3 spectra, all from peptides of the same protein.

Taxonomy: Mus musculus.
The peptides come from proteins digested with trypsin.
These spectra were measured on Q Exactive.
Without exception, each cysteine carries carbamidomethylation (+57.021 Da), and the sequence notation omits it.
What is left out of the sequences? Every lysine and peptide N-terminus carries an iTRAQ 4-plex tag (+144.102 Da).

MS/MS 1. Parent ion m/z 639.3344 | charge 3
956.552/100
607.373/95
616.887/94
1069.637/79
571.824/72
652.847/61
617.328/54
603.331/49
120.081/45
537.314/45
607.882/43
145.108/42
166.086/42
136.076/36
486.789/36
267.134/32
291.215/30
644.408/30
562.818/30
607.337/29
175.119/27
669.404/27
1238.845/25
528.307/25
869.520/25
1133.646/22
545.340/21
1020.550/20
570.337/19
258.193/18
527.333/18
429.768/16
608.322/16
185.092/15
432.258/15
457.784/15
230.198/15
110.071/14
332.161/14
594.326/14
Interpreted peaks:
652.85: b9++
617.33: b8++
120.08: imm(F)
537.31: b7++
145.11: tag ion
166.09: y1
486.79: b6++
267.13: y2
528.31: b7-H2O++
258.19: b1
429.77: b5++
608.32: b8-H2O++
230.20: a1
Peptide call: LKEAQNTCAMLTTF
Posterior probability: 0.99

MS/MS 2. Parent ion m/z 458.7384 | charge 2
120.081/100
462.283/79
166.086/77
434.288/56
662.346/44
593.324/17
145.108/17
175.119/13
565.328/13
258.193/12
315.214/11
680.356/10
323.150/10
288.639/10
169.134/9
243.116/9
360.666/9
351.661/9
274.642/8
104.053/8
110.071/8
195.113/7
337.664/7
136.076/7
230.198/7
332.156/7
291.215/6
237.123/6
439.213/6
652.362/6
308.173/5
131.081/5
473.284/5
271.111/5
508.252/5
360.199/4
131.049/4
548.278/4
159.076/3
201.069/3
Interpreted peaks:
120.08: imm(F)
462.28: b3
166.09: y1
434.29: a3
662.35: b5-H2O
593.32: b4
145.11: tag ion
565.33: a4
258.19: b1
315.21: b2
680.36: b5
104.05: imm(M)
230.20: a1
237.12: y2
652.36: a5
131.08: int. SA-CO
159.08: int. SA
Peptide call: LGFMSAF
Posterior probability: 0.99

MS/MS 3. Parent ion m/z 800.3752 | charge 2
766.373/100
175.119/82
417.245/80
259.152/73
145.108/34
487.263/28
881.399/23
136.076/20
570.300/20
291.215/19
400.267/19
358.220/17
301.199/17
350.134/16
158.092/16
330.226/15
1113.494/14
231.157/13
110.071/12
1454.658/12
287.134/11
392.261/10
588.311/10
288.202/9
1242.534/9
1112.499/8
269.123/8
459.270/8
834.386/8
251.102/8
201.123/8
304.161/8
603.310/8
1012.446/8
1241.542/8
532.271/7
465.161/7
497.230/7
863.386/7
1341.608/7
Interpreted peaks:
766.37: y6
175.12: y1
417.25: y3
259.15: b1
145.11: tag ion
487.26: b3
881.40: y7
136.08: imm(Y)
570.30: b4-H2O
358.22: b2
350.13: int. N(+0.98)YA
158.09: y1-NH3
330.23: a2
1113.49: y9
231.16: a1
287.13: y2-NH3
588.31: b4
1242.53: y10
459.27: a3
834.39: b6
304.16: y2
603.31: y5
1012.45: y8
532.27: y4
465.16: int. N(+0.98)YAD
863.39: y7-H2O
1341.61: y11
Peptide call: NVETMN(+0.98)YADIER
Posterior probability: 0.99

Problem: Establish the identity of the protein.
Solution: Dihydrolipoyllysine-residue succinyltransferase component of 2-oxoglutarate dehydrogenase complex, mitochondrial (Dlst, Q9D2G2).

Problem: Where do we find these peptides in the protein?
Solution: LKEAQNTCAMLTTF (239-252), LGFMSAF (279-285), NVETMNYADIER (335-346).

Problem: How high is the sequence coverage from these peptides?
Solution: The peptides include 33 of the 454 residues of the protein (7%).